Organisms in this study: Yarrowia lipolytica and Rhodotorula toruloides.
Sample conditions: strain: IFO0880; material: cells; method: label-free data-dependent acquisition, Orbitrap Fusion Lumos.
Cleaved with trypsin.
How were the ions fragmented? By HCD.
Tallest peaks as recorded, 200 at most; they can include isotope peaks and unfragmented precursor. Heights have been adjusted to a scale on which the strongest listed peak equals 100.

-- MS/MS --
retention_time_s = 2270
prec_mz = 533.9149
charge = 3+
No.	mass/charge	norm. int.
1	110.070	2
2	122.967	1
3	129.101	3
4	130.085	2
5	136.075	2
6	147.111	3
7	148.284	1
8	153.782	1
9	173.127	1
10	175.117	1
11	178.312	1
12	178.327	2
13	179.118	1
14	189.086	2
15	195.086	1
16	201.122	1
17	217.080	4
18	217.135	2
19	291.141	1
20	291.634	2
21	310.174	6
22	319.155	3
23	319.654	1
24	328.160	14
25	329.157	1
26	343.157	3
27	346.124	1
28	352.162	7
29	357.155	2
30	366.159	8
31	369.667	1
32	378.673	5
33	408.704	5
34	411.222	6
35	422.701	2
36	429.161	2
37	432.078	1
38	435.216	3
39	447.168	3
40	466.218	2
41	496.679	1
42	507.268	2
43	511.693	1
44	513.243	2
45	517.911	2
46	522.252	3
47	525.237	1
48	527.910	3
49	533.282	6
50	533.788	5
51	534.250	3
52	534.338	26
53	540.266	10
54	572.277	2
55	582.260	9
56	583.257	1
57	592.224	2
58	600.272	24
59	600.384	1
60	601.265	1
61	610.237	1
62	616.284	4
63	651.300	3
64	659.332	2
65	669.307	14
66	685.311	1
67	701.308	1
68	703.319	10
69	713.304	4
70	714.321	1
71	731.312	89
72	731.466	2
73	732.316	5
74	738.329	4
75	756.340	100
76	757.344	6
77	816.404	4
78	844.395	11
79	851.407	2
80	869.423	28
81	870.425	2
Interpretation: N[Deamidated]GRPSSMISEETYK (confident, 98%)
Mods: deamidation on N1
Elemental formula: C66H106N18O26S
Precursor mass error: -1.1 ppm
Explained intensity: 78%
Cleavages seen: 10 of 13
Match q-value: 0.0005
Observed mass: 1598.723 Da
Stretches of unproven order: N1-R3, P4-S5
Identified fragments: 129.101 (y1-H2O+) | 130.085 (y1-NH3+) | 136.075 (imm Y) | 147.111 (y1+) | 173.127 (internal IS-CO) | 189.086 (internal SE-CO) | 201.122 (internal IS) | 217.080 (internal SE) | 291.634 (b6-H2O++) | 310.174 (y2+) | 329.157 (b3+) | 346.124 (internal SEE) | 357.155 (b7-H2O++) | 366.159 (b7++) | 369.667 (y6-H2O++) | 378.673 (y6++) | 411.222 (y3+) | 422.701 (b8++) | 435.216 (y7++) | 447.168 (internal SEET) | 466.218 (b9++) | 513.243 (b5+) | 522.252 (y4-H2O+) | 527.910 (parent-H2O+++) | 540.266 (y4+) | 572.277 (a6+) | 582.260 (b6-H2O+) | 600.272 (b6+) | 651.300 (y5-H2O+) | 669.307 (y5+) | 703.319 (a7+) | 713.304 (b7-H2O+) | 731.312 (b7+) | 732.316 (b7+ 13C) | 738.329 (y6-H2O+) | 756.340 (y6+) | 757.344 (y6+ 13C) | 816.404 (a8+) | 844.395 (b8+) | 851.407 (y7-H2O+) | 869.423 (y7+) | 870.425 (y7+ 13C)